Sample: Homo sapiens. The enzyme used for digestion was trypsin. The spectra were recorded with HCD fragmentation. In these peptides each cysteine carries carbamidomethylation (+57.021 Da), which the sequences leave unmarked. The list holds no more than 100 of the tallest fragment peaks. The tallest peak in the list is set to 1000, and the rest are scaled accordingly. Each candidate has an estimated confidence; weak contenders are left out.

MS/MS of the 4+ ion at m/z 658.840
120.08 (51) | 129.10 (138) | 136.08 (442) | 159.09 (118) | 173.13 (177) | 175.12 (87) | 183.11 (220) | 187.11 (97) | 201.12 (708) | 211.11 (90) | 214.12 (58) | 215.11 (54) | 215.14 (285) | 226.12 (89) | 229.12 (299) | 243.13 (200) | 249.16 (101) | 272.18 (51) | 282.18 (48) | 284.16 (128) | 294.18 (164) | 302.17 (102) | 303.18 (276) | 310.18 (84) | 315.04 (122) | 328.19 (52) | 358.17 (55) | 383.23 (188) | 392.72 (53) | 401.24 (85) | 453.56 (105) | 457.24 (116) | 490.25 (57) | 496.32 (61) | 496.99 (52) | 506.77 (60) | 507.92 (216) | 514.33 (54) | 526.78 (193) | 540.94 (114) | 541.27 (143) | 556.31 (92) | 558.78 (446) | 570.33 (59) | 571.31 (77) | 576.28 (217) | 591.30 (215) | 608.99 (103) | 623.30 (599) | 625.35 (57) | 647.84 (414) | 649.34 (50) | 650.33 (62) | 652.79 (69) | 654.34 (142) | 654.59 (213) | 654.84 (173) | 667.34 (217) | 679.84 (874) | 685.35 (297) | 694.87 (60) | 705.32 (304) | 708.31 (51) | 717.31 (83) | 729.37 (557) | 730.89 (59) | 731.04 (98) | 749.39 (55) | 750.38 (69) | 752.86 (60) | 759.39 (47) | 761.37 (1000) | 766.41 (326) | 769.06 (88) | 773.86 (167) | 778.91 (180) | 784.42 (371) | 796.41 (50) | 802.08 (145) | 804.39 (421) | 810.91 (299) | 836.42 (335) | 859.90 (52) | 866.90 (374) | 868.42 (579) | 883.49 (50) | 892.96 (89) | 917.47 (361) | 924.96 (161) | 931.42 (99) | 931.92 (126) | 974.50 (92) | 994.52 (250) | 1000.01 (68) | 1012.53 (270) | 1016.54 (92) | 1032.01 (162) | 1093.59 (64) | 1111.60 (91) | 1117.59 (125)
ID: EVVNKDVLDVYIEHRLMM(ox)EQR, 0.55; EVVNKDVLDVYIEHRLM(ox)MEQR, 0.45
The site of the modification is ambiguous.
Protein match: DNA replication licensing factor MCM7 (MCM7, P33993) | Protein's organism: Homo sapiens
Peak annotations, assuming the first: 761.37 (y11 2+) | 679.84 (y10 2+) | 201.12 (a2) | 623.30 (y9 2+) | 868.42 (y13 2+) | 729.37 (y11-CH4SO 2+) | 558.78 (y8 2+) | 136.08 (immonium Y) | 647.84 (y10-CH4SO 2+) | 784.42 (b7) | 836.42 (y13-CH4SO 2+) | 766.41 (b7-H2O) | 810.91 (y12 2+) | 229.12 (b2) | 685.35 (b6) | 215.14 (int(IE-CO)) | 303.18 (y2) | 1012.53 (b9) | 994.52 (b9-H2O) | 667.34 (b6-H2O) | 507.92 (y11 3+) | 591.30 (y9-CH4SO 2+) | 654.59 (p-NH3 4+) | 243.13 (int(IE)) | 526.78 (y8-CH4SO 2+) | 778.91 (y12-CH4SO 2+) | 654.84 (p-NH3 4+ isotope) | 1032.01 (y16 2+) | 924.96 (y14 2+) | 802.08 (y19 3+) | 541.27 (y12 3+ isotope) | 654.34 (p-H2O 4+) | 457.24 (int(VNKD)) | 540.94 (y12 3+) | 453.56 (y10 3+) | 731.04 (y17 3+) | 974.50 (y15 2+) | 1111.60 (b10) | 211.11 (b2-H2O) | 892.96 (y14-CH4SO 2+) | 769.06 (y18 3+) | 175.12 (y1) | 310.18 (b3-H2O) | 750.38 (b13-NH3 2+) | 1000.01 (y16-CH4SO 2+) | 1093.59 (b10-H2O) | 752.86 (y11-NH3 2+) | 506.77 (b9 2+) | 570.33 (b5) | 214.12 (int(VN)) | 490.25 (y7 2+) | 358.17 (int(NKD)) | 392.72 (b7 2+) | 859.90 (y13-NH3 2+) | 328.19 (b3)